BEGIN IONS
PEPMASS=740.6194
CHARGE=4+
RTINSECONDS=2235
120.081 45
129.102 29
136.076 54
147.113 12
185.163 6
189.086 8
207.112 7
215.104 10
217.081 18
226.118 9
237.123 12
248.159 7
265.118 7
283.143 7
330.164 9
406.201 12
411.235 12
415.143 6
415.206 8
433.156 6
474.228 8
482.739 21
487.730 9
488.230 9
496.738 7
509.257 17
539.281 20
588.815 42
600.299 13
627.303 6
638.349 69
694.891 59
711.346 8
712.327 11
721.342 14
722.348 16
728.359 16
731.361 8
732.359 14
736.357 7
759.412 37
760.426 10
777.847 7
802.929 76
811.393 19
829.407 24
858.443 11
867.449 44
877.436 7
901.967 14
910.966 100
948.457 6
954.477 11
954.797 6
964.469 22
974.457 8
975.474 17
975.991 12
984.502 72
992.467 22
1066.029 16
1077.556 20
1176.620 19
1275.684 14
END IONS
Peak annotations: imm F = 120.081 | y1-H2O = 129.102 | imm Y = 136.076 | y1 = 147.113 | ST internal = 189.086 | b2 = 215.104 | SE internal = 217.081 | TY-CO internal = 237.123 | y2 = 248.159 | TY internal = 265.118 | SEI internal = 330.164 | b7-H2O^2+ = 406.201 | b7^2+ = 415.206 | SESE internal = 433.156 | y9-NH3^2+ = 474.228 | y9^2+ = 482.739 | b8-H2O^2+ = 487.730 | b8-NH3^2+ = 488.230 | b8^2+ = 496.738 | y5 = 509.257 | y10^2+ = 539.281 | y11^2+ = 588.815 | b5 = 600.299 | y12^2+ = 638.349 | y13^2+ = 694.891 | y7 = 721.342 | b6 = 728.359 | prec-NH3^4+ = 736.357 | y14^2+ = 759.412 | y15^2+ = 802.929 | b7-H2O = 811.393 | b7 = 829.407 | y16-H2O^2+ = 858.443 | y16^2+ = 867.449 | y8 = 877.436 | y17-H2O^2+ = 901.967 | y17^2+ = 910.966 | y9 = 964.469 | b8-H2O = 974.457 | y18-NH3^2+ = 975.991 | y18^2+ = 984.502 | b8 = 992.467 | y19^2+ = 1066.029 | y10 = 1077.556 | y11 = 1176.620 | y12 = 1275.684
Proposed sequence: VDKEQQTYFSESEIVVISRPDSSSTK [firm, 99%]
Modifications: none
Formula: C127H203N33O48
Mass error: +0.9 ppm
Intensity explained: 87%
Observed mass: 2958.448 Da

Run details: Conditions of this sample: run type: standard. Fragmentation technique: HCD. Origin: chemical peptide synthesis.